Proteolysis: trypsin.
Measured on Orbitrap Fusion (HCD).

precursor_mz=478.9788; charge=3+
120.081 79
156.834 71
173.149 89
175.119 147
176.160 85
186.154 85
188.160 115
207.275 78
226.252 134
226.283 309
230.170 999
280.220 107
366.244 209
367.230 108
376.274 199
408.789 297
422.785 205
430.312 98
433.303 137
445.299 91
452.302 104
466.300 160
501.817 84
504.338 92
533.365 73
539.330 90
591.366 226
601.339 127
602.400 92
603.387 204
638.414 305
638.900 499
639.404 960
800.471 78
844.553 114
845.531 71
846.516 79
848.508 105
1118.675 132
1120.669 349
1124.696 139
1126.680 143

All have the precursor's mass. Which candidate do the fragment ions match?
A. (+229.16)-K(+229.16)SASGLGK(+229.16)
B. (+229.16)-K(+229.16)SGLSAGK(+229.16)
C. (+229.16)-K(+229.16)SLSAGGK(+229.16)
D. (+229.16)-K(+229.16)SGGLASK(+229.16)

Answer: B, (+229.16)-K(+229.16)SGLSAGK(+229.16).

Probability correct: 99%
Identified fragments: 230.170: cleaved tag, 591.366: y(4), 366.244: b(3)^2+, 422.785: b(4)^2+, 376.274: y(1), 466.300: b(5)^2+, 433.303: y(2), 844.553: b(4), 848.508: y(7), 504.338: y(3), 501.817: b(6)^2+